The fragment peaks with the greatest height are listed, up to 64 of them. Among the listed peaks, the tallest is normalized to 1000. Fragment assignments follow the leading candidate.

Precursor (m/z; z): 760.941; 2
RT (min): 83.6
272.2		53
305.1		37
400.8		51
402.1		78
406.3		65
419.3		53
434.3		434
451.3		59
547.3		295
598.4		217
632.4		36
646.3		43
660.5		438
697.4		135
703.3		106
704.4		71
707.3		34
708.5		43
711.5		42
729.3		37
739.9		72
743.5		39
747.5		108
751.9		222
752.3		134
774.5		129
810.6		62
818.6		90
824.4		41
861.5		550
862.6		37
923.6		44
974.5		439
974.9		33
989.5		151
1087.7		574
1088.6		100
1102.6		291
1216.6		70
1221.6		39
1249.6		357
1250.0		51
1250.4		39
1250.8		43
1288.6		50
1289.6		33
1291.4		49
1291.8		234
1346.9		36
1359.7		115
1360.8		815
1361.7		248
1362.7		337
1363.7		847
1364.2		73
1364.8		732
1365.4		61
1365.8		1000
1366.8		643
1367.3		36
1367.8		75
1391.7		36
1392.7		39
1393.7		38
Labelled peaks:
| m/z | ion |
|---|---|
| 272.2 | y2 +PR |
| 419.3 | y3 +F |
| 646.3 | y6 +GGI |
| 703.3 | y7 +G |
| 774.5 | y8 +A |
| 861.5 | y9 +S |
| 974.5 | y10 +L |
| 1087.7 | y11 +L |
| 434.3 | b1 +[TMTpro]-E |
| 547.3 | b2 +L |
| 660.5 | b3 +L |
| 747.5 | b4 +S |
| 818.6 | b5 +A |
| 989.5 | b8 +GGG |
| 1102.6 | b9 +I |
| 1249.6 | b10 +F |
| 1346.9 | b11 +P |
| 729.3 | b4-H2O |
| 406.3 | a1 |
| 632.4 | a3 |
| 751.9 | precursor-H2O++ |
| 862.6 | y9 13C |
| 1088.6 | y11 13C |
Suggested sequence: [TMTpro]-ELLSAGGGIFPR
Match confidence: 99%
Not ruled out: none
Modified residues: a TMTpro tag on the N-terminus; Chemical formula: C63[13C]7H114N16[15N]2O19; Theoretical neutral mass: 1519.8683 Da; Share of listed intensity explained: 40%; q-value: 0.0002; Protein's organism: Streptomyces formicae; Neutral mass: 1519.867 Da

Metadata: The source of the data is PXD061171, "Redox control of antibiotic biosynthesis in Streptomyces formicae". The sample material stems from Streptomyces formicae. Conditions of this sample: material: whole-cell biomass; medium: SFM agar; time: 5 days growth. The protease used was trypsin. The peptide ions were fragmented by CID; the mass spectrometer was Orbitrap Eclipse. Fragment masses are of low resolution, good to about 0.5 m/z.